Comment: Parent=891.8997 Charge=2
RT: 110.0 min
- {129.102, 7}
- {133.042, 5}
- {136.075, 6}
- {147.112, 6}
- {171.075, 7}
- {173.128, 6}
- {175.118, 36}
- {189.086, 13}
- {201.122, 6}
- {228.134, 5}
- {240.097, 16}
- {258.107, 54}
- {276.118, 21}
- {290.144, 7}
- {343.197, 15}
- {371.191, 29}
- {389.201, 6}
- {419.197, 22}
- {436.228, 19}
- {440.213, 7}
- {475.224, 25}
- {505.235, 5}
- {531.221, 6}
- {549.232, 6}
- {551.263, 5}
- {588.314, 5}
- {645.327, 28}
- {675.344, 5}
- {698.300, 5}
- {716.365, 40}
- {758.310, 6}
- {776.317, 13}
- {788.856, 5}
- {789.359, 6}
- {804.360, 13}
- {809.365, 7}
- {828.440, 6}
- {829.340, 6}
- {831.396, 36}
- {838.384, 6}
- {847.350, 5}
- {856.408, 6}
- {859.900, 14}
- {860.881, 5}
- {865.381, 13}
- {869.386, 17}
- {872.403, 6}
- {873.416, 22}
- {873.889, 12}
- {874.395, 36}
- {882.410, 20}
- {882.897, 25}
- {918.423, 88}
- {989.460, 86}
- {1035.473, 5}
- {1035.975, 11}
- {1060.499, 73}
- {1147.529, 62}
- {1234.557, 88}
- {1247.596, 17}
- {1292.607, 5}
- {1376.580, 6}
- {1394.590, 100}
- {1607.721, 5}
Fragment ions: {"y1": 175.118, "y2": 290.144, "y4": 475.224, "y5": 588.314, "y6": 645.327, "y7": 716.365, "y8": 831.396, "y9": 918.423, "y10": 989.460, "y11": 1060.499, "y12": 1147.529, "y13": 1234.557, "y14": 1394.590, "b2": 189.086, "b3": 276.118, "b4": 389.201, "b5": 549.232, "y14-H2O": 1376.580, "y16-H2O^2": 788.856, "b2-H2O": 171.075, "b3-H2O": 258.107, "b4-H2O": 371.191, "b5-H2O": 531.221, "b8-H2O": 776.317, "b9-H2O": 847.350, "precursor-H2O^2": 882.897, "internal SI-CO": 173.128, "internal SI": 201.122, "internal LN": 228.134, "C(cam) immonium": 133.042, "y16-H2O^2 iso1": 789.359}
Rank 1: TSSIC[Carbamidomethyl]SSAASDAGLNADR - 0.99
Bond coverage: 15 of 17; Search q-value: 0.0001

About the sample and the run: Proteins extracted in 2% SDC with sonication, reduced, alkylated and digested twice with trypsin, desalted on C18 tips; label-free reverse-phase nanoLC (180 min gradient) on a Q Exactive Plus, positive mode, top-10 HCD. The digesting enzyme was trypsin. Ion dissociation was performed by HCD.